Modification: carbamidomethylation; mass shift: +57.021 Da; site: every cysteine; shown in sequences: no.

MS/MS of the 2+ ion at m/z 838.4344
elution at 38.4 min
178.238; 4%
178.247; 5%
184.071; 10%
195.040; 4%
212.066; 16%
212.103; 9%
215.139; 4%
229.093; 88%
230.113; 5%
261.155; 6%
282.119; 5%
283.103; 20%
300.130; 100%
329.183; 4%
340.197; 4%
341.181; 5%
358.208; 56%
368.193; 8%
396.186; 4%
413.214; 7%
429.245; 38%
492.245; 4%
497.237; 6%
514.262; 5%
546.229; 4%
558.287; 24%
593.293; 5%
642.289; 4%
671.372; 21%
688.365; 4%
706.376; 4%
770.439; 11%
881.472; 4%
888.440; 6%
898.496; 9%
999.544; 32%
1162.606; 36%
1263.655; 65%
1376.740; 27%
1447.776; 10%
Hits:
1) NNALTYTQVIEAPNK | 99%
Elemental formula: C73H118N20O25 | Monoisotopic mass: 1674.8577 Da | Mass error: -2.1 ppm | Bonds covered: 12 of 14 | Measured neutral mass: 1674.854 Da | Order not shown by the fragments: N14-K15
Assignments: 212.066 b2-NH3; 212.103 internal PN; 215.139 internal LT; 229.093 b2; 230.113 internal TQ; 261.155 y2; 282.119 b3-H2O; 283.103 b3-NH3; 300.130 b3; 329.183 internal TQV; 340.197 y3-H2O; 341.181 y3-NH3; 358.208 y3; 396.186 b4-NH3; 413.214 b4; 429.245 y4; 492.245 internal YTQV; 497.237 b5-NH3; 514.262 b5; 558.287 y5; 671.372 y6; 770.439 y7; 881.472 y8-NH3; 898.496 y8; 999.544 y9; 1162.606 y10; 1263.655 y11; 1376.740 y12; 1447.776 y13

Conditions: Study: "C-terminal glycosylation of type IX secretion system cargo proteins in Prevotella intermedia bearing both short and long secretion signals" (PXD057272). The sample originates from Prevotella intermedia ATCC 25611 = DSM 20706. Conditions of this sample: strain: ATCC 25611; medium: brain-heart infusion and tryptic soy broth with hemin, vitamin K and cysteine; time: 24 h growth. The digestion used trypsin. Instrument and fragmentation method: Orbitrap Fusion Lumos, HCD.